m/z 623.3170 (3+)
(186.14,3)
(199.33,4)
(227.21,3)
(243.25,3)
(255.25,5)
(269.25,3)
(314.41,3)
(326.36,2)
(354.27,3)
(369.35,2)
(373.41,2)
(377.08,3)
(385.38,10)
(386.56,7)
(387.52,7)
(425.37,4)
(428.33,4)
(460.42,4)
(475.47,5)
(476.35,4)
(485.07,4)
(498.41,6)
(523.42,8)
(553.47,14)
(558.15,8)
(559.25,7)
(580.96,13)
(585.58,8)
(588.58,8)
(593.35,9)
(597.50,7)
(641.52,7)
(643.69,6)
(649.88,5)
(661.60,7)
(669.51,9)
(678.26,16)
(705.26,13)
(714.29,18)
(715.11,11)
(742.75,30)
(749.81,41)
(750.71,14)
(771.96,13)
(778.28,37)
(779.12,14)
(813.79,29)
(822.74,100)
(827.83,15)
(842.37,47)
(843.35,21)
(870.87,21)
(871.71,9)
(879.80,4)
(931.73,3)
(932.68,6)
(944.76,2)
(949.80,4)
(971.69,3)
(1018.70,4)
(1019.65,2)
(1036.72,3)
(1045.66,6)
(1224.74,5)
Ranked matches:
1. AGGGAAEQEELH[Carbamidomethyl]YIPIR | leaning
Observed mass: 1866.929 Da
Peak assignments: 661.60 (y5) | 428.33 (y6 2+) | 678.26 (y10 2+) | 778.28 (y12 2+) | 813.79 (y13 2+) | 842.37 (y14 2+) | 870.87 (y15 2+) | 580.96 (y15 3+) | 186.14 (b3) | 243.25 (b4) | 385.38 (y3 or b6) | 742.75 (y11 2+ or b14 2+)

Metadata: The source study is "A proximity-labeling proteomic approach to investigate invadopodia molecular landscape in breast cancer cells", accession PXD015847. The material is from Homo sapiens. Sample conditions: strain: MDA-MB-231; material: cells; extract: avidin pulldown of biotinylated proteins. Proteins were digested with trypsin. The instrument used was LTQ Orbitrap Velos. Expect fragment mass errors of up to 0.5 m/z.